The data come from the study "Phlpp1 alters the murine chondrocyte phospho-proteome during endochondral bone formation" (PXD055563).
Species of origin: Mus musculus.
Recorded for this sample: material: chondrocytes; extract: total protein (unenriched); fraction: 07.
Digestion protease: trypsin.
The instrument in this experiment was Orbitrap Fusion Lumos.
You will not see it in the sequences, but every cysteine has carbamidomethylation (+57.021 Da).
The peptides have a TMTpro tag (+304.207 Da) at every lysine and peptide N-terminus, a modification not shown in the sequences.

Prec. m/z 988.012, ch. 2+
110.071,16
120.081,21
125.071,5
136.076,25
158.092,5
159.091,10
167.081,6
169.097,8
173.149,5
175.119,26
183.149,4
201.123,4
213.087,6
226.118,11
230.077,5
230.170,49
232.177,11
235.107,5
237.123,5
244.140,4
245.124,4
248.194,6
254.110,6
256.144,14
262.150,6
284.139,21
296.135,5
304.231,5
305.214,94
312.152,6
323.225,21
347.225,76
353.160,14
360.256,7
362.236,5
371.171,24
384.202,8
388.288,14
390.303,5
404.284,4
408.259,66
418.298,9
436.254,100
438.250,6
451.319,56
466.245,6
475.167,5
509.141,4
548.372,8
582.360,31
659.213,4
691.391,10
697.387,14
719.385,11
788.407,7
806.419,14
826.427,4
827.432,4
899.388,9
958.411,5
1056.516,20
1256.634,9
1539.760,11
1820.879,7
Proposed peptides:
1. MPWSITEEDMK (99%)
Modified residues: only the fixed ones | Molecular formula: C75[13C]14H141N15[15N]4O26S2 | Share of listed intensity explained: 51% | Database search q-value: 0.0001 | Taxon: Mus musculus | Neutral mass: 1974.009 Da | Order not fixed by the main ion series: P2-W3, T6-E7
Assignments: 436.254 b(1) | 305.214 tag ion | 408.259 a(1) | 451.319 y(1) | 582.360 y(2) | 371.171 internal PWS | 1056.516 y(6) | 353.160 internal PWS-H2O | 697.387 y(3) | 806.419 b(4) | 1539.760 y(10) | 719.385 b(3) | 691.391 a(3) | 159.091 Imm-W | 1256.634 y(8) | 788.407 b(4)-H2O | 475.167 internal TEED | 827.432 y(4) M+1 | 826.427 y(4)